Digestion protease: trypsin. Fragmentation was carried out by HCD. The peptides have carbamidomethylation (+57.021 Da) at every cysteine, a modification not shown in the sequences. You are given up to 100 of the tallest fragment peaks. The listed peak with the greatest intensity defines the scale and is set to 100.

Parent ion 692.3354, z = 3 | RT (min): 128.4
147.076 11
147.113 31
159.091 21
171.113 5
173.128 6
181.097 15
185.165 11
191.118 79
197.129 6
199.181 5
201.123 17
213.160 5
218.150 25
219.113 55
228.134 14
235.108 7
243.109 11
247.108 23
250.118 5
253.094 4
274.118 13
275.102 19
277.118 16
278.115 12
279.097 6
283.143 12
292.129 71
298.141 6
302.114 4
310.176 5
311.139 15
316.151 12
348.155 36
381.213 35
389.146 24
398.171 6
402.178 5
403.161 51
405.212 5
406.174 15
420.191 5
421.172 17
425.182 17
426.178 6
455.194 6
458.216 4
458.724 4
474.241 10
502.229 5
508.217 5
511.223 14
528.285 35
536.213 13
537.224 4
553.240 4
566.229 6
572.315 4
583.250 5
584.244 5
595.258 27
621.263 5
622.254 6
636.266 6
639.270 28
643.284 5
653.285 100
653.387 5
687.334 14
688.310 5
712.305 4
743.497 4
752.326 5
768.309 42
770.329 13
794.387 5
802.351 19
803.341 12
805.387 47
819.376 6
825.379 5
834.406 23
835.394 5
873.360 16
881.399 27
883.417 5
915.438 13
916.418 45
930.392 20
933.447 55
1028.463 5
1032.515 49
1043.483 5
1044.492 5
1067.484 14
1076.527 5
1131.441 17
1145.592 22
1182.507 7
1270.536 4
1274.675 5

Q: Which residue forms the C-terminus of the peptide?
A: K, that is, lysine.

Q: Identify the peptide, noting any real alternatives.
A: AFEYQYQIVQNYFYAK
Conf.: 0.99

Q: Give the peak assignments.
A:
- y1, 147.113
- y2, 218.150
- y3, 381.213
- y4, 528.285
- y6, 805.387
- y7, 933.447
- y8, 1032.515
- y9, 1145.592
- b2, 219.113
- b3, 348.155
- b4, 511.223
- b5, 639.270
- b7, 930.392
- b8, 1043.483
- y2-NH3, 201.123
- y7-NH3, 916.418
- b5-H2O, 621.263
- b5-NH3, 622.254
- a2, 191.118
- int. EYQ-H2O, 403.161
- int. YQI, 405.212
- int. QNY, 406.174
- int. QYQ, 420.191
- int. EYQ, 421.172
- int. NYF, 425.182
- int. YQY, 455.194
- int. QNYF, 553.240
- int. YQYQ, 583.250
- b8 13C, 1044.492

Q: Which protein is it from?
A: Adventurous gliding motility protein U (B9G79_14345, A0A1Z3NB59, Bdellovibrio bacteriovorus), residues 394 to 409.